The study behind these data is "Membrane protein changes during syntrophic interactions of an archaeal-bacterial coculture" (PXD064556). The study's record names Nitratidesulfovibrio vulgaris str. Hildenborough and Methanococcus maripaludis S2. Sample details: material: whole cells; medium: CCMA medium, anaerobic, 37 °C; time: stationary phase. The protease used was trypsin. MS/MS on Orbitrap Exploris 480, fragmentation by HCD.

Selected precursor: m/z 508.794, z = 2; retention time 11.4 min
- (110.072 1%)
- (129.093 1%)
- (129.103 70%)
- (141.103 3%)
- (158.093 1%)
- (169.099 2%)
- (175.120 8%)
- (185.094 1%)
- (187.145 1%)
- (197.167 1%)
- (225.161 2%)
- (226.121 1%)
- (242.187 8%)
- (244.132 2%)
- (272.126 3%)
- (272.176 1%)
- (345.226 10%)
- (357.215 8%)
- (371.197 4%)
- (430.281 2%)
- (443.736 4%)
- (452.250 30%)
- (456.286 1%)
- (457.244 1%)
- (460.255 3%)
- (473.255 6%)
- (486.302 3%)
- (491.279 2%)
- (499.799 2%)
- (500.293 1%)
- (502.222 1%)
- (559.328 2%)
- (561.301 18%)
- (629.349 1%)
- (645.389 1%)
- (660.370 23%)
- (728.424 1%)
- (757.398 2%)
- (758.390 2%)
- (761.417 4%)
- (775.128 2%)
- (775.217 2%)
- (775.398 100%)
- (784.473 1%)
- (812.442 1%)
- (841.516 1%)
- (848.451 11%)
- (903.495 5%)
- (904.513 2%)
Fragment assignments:
175.120 y_1
345.226 y_3
460.255 y_4
561.301 y_5
660.370 y_6
775.398 y_7
903.495 y_8
452.250 y_8++
242.187 b_2
357.215 b_3
456.286 b_4
158.093 y_1-NH3
443.736 y_8-NH3++
225.161 b_2-NH3
244.132 int(KD)
Putative peptide: LKDVTDAVR (firm, 99%)
Matched intensity: 61% | Bonds covered: 7 of 8 | Species: Nitratidesulfovibrio vulgaris | Residues whose order the peaks leave open: A7-V8